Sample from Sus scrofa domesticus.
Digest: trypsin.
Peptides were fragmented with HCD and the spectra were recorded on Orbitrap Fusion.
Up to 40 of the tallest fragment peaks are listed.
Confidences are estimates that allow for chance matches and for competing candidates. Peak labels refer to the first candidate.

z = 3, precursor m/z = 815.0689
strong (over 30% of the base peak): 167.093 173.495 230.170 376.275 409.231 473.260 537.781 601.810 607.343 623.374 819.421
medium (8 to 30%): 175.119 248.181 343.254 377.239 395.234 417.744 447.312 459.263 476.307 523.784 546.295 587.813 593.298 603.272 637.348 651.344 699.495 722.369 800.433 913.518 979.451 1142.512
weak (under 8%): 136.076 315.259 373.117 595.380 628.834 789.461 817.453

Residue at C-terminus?
Lysine, symbol K.

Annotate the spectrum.
136.076 = Y immonium; 230.170 = cleaved tag; 373.117 = int(C[Carbamidomethyl]PD); 376.275 = y1; 377.239 = b1; 409.231 = b4 2+; 447.312 = y2; 473.260 = b5 2+; 476.307 = b2; 537.781 = b6 2+; 593.298 = b7-NH3 2+; 595.380 = a3; 601.810 = b7 2+; 607.343 = y3; 623.374 = b3; 651.344 = b8 2+; 722.369 = y4; 789.461 = a4; 817.453 = b4; 819.421 = y5; 979.451 = y6; 1142.512 = y7

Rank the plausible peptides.
[TMT6plex]-FVFH[Carbamidomethyl]QEQVYC[Carbamidomethyl]PDC[Carbamidomethyl]AK[TMT6plex] [0.90]

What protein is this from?
Four and a half LIM domains protein 1 (F6PXR6), residues 308 to 322 (other genes whose proteins hold it: 1).